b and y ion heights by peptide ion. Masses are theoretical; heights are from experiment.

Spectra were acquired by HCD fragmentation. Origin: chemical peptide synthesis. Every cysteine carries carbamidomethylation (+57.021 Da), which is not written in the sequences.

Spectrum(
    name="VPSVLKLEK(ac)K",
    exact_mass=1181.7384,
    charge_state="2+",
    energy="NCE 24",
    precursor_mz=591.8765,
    mass=[147.113,197.128,284.160,317.218,383.229,446.261,493.816,496.313,518.824,542.342,559.345,624.408,687.440,800.524,866.535,899.592,986.624,1036.640,1083.677],
    ab=[9.00,6.00,4.00,17.00,4.00,1.00,15.00,4.00,4.00,100.00,8.00,3.00,10.00,11.00,11.00,2.00,20.00,5.00,4.00],
    ion=["y1","b2","b3","y2","b4","y3","y8²⁺","b5","b9²⁺","y9²⁺","y4","b6","y5","y6","b8","y7","y8","b9","y9"]
)

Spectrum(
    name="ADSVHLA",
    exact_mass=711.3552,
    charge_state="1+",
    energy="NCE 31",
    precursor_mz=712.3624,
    mass=[203.139,274.103,340.198,373.172,439.266,510.231,526.298,623.315,641.325],
    ab=[3.00,13.00,77.98,4.00,3.00,100.00,10.00,45.00,4.00],
    ion=["y2","b3","y3","b4","y4","b5","y5","b6","y6"]
)

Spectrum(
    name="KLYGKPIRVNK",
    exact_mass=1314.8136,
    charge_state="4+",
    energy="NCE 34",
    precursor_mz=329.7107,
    mass=[147.113,242.826,261.156,315.208,360.224,363.735,456.293,462.271,516.325,537.825,594.367,629.409,726.462,911.578],
    ab=[16.66,19.44,8.33,22.22,5.56,86.10,5.56,5.56,27.76,8.33,8.33,52.75,100.00,2.78],
    ion=["y1","y6³⁺","y2","y5²⁺","y3","y6²⁺","y8²⁺","b4","y4","y9²⁺","y10²⁺","y5","y6","y8"]
)

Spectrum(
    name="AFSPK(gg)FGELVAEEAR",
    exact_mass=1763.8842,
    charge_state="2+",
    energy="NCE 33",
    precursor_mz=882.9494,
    mass=[175.119,219.113,246.156,306.145,375.199,504.241,575.278,645.336,674.347,681.854,730.381,760.375,773.897,787.431,792.404,916.473,973.495,1120.563,1362.701,1459.754,1546.786],
    ab=[5.00,9.00,11.00,3.00,7.00,5.00,17.00,2.00,13.00,7.00,100.00,1.00,11.00,15.00,1.00,8.00,58.01,73.00,10.00,16.00,4.00],
    ion=["y1","b2","y2","b3","y3","y4","y5","b5","y6","y11²⁺","y12²⁺","b13²⁺","y13²⁺","y7","b6","y8","y9","y10","y11","y12","y13"]
)

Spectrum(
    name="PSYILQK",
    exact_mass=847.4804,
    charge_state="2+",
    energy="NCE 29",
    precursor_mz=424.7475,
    mass=[147.113,185.092,275.171,348.155,388.255,461.239,501.340,574.324,664.403,751.435],
    ab=[100.00,35.01,33.01,32.01,42.99,32.01,21.00,10.00,38.99,77.98],
    ion=["y1","b2","y2","b3","y3","b4","y4","b5","y5","y6"]
)